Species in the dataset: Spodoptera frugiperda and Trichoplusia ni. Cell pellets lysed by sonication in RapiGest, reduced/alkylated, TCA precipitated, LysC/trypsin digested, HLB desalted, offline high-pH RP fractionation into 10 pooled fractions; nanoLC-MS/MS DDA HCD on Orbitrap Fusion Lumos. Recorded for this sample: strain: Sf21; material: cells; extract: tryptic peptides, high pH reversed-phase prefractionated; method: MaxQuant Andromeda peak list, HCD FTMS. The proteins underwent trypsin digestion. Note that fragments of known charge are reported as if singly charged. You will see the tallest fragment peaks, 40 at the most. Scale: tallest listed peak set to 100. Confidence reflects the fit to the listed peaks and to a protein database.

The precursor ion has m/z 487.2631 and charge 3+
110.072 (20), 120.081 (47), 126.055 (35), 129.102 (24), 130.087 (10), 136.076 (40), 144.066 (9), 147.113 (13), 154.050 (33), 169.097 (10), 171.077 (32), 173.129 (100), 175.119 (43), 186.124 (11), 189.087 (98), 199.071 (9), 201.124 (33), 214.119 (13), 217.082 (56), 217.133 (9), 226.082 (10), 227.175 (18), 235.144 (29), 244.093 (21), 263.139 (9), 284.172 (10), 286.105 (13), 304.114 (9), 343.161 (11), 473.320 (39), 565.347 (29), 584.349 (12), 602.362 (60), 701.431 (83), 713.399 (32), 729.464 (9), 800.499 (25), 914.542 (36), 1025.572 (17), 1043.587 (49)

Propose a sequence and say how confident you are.
SESIENVVEGLKR
Match confidence: confident, 99%

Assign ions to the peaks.
internal SI-CO: 173.129
a2: 189.087
y6: 701.431
y5: 602.362
b2: 217.082
y9: 1043.587
y1: 175.119
y4: 473.320
y8: 914.542
internal SI: 201.124
y7: 800.499
internal EN: 244.093
y9-H2O: 1025.572
b3-H2O: 286.105
internal NV: 214.119
y5-H2O: 584.349
internal ENV: 343.161
internal NV-CO: 186.124
internal EN-H2O: 226.082
b3: 304.114
b2-H2O: 199.071

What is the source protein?
EH domain-containing protein 3 (LOC118278304, A0A9R0DHG6, Spodoptera frugiperda), residues 12 to 24 (shared; other genes: 1).